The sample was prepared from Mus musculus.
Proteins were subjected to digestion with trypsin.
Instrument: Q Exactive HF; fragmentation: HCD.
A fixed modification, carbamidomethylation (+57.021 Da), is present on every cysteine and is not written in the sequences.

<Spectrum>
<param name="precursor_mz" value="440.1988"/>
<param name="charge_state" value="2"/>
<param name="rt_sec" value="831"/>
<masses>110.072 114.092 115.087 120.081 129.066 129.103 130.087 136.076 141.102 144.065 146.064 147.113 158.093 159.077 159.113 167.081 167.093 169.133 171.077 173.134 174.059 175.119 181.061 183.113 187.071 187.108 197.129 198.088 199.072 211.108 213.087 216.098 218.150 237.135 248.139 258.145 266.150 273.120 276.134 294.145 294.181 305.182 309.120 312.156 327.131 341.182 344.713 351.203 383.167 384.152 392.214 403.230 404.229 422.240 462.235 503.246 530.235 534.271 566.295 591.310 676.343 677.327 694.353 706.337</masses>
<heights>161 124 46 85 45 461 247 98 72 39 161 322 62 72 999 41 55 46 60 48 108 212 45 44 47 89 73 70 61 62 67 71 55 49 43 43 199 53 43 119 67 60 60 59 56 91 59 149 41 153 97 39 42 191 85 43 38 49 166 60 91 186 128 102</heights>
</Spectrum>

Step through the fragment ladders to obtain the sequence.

The neutral mass is 878.383 Da for the 2+ precursor at m/z 440.1988.

Here is the y series, read from the C-terminus and starting from water plus a proton (19.018):
y1 147.113: +128.095 = K
y2 218.150: +71.037 = A
y3 305.182: +87.032 = S
y4 392.214: +87.032 = S
y6 591.310: +199.096 = a gap, perhaps A + Q
y7 706.337: +115.027 = D
Remaining mass between the last y ion and MH+: 173.05 = M with the terminal +42.01

Together the steps give (ac)-MD[199.096 Da]SSAK, with each open stretch written as its mass.

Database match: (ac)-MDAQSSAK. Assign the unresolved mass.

The gap of 199.096 is AQ, calculated 199.096.
Total: 878.380 Da calculated, 878.383 Da from the precursor.

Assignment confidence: 0.99
Ion assignments:
  147.113 y1
  218.150 y2
  305.182 y3
  392.214 y4
  591.310 y6
  706.337 y7
  174.059 b1
  129.103 y1-H2O
  130.087 y1-NH3
  503.246 y5-NH3
  146.064 a1